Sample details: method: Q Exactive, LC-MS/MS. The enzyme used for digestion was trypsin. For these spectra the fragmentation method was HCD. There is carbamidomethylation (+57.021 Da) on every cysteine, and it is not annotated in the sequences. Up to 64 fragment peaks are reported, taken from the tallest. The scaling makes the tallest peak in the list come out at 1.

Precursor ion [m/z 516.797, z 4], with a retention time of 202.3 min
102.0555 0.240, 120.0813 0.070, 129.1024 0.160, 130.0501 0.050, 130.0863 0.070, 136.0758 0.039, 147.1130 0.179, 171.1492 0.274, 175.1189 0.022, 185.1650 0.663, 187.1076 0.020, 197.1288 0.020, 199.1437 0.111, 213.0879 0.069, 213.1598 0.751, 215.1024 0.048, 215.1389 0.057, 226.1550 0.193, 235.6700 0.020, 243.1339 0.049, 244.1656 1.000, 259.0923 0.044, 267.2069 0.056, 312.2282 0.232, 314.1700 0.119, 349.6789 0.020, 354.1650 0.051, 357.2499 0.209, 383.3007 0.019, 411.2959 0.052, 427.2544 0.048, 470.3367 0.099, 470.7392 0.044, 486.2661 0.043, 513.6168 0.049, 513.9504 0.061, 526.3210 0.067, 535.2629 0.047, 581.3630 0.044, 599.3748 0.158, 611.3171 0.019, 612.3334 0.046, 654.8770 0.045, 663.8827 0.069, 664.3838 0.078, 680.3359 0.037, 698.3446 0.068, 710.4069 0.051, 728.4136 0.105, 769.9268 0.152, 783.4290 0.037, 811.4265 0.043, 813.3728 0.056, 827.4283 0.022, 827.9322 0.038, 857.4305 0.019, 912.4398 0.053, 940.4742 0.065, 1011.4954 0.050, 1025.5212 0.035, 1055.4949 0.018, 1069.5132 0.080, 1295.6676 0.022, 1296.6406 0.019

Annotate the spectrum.
147.11 y1 +K
244.17 y2 +P
357.25 y3 +L
470.34 y4 +I
235.67 y4++
599.37 y5 +E
728.41 y6 +E
663.88 y11++
769.93 y13++ +PD
513.62 y13+++
827.43 y14++ +D
213.16 b2 +VL
312.23 b3 +V
411.30 b4 +V
526.32 b5 +D
612.33 b11++
129.10 y1-H2O
130.09 y1-NH3
226.16 y2-H2O
581.36 y5-H2O
710.41 y6-H2O
654.88 y11-H2O++
185.17 a2
383.30 a4
171.15 internal VV-CO
187.11 internal VD-CO
199.14 internal VV
213.09 internal DP
215.10 internal VD
215.14 internal LE-CO
243.13 internal LE
259.09 internal EE
314.17 internal VVD
427.25 internal LVVD
486.27 internal LRES
611.32 internal PDLRE
698.34 internal PDLRES
102.06 imm E
513.95 y13+++ iso1
664.38 y11++ iso1
827.93 y14++ iso1

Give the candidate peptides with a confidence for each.
#1 VLVVDPDLRESLEEILPK [confident, 99%]

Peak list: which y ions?
y1, y2, y3, y4, y5, y6, y11, y13 and y14.

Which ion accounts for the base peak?
The peak at m/z 244.1656 is assigned to y2, which represents the last 2 residues (PK), charge 1+.